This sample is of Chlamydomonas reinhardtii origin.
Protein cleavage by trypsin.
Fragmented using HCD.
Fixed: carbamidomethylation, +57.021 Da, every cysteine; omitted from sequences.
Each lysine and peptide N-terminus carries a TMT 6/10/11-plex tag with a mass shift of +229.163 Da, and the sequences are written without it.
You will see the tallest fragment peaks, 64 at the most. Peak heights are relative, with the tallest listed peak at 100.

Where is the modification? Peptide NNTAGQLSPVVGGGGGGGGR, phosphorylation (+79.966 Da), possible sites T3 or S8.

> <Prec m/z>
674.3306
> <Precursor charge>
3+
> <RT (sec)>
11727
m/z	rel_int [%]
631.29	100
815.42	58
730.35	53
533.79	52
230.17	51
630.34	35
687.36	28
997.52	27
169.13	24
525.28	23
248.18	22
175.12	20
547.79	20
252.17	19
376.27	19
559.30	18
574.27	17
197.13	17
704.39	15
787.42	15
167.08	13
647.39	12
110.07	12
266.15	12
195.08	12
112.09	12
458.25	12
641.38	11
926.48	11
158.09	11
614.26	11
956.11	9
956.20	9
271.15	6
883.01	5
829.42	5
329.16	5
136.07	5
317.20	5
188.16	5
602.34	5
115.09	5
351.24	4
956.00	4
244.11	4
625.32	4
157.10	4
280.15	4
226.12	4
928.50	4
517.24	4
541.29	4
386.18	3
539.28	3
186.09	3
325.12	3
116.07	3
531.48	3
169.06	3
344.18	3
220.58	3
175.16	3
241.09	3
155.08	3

b4+ at 630.34, b5+ at 687.36 and b6+ at 815.42 can be matched with the modification on S8, but not with it on T3. Result: site S8, NNTAGQLS[+79.9663]PVVGGGGGGGGR.

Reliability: 99%
Fragment matches: y1+ 175.12, y7+ 517.24, y8+ 574.27, y9+ 631.29, y10+ 730.35, y11+ 829.42, y12+ 926.48, b2+ 458.25, b3+ 559.30, b4+ 630.34, b5+ 687.36, b6+ 815.42, b7+ 928.50, y1-NH3+ 158.09, y3-H2O+ 271.15, y4-NH3+ 329.16, y5-NH3+ 386.18, y9-NH3+ 614.26, b3-H2O+ 541.29, b8-H3PO4+ 997.52, a4+ 602.34, a6+ 787.42, int. VG 157.10, int. PV-CO 169.13, int. GQ 186.09, int. PV 197.13, R-NH3 immonium 112.09, tag ion 230.17